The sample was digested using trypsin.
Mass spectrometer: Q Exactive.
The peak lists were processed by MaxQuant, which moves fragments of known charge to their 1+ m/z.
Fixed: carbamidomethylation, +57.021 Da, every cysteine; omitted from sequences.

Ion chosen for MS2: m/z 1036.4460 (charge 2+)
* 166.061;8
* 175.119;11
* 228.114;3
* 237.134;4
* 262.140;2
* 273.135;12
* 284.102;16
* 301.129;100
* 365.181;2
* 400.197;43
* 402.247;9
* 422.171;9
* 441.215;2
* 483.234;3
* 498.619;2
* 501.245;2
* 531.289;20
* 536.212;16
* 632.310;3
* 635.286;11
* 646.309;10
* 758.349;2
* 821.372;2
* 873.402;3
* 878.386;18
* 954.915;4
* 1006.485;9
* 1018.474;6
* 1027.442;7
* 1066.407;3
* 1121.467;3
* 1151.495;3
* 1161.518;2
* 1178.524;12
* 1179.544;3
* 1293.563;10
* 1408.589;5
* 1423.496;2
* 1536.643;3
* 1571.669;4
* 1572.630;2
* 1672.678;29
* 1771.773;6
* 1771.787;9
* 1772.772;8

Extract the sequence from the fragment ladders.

The 2+ precursor at m/z 1036.4460 corresponds to a neutral mass of 2070.877 Da.

For the y series, read from the C-terminus and start from water plus a proton (19.018):
y2 262.140: +243.122 = a gap that could be D + K, or R + S
y3 422.171: +160.031 = C(+57.02)
y4 536.212: +114.041 = N
y5 635.286: +99.074 = V
y6 821.372: +186.086 = W
y7 878.386: +57.014 = G
y8 1006.485: +128.099 = K
y10 1178.524: +172.039 = a gap that could be D + G
y11 1293.563: +115.039 = D
y12 1408.589: +115.026 = D
y13 1571.669: +163.080 = Y
y15 1771.773: +200.104 = a gap that could be L/I + S, or T + V
What is left from the last y ion to MH+: 300.11 = a gap that could be H + Y, or N + W

We read the b series from the N-terminus, starting from a proton (1.007):
b2 301.129: +300.122 = a gap that could be H + Y, or N + W
b3 400.197: +99.068 = V
b4 501.245: +101.048 = T
b? 1066.407: +565.162 = unidentified residues

Result: [gap 300.122]VTYDD[gap 172.039]KGWVNC[gap 243.122], incomplete where a mass is shown.

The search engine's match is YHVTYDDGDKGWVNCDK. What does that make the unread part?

300.122: YH, 300.122 by calculation
172.039: GD, 172.048 by calculation
243.122: DK, 243.122 by calculation
The whole peptide comes to 2070.874 Da, against 2070.877 measured.

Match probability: 99%
Identified fragments: 237.134 (internal HV); 262.140 (y2); 273.135 (a2); 301.129 (b2); 400.197 (b3); 422.171 (y3); 483.234 (b4-H2O); 501.245 (b4); 536.212 (y4); 635.286 (y5); 646.309 (b5-H2O); 821.372 (y6); 878.386 (y7); 954.915 (y16²⁺); 1006.485 (y8); 1027.442 (parent-H2O²⁺); 1066.407 (b9); 1161.518 (y10-NH3); 1178.524 (y10); 1293.563 (y11); 1408.589 (y12); 1571.669 (y13); 1672.678 (y14); 1771.773 (y15); 1772.772 (y15 iso1)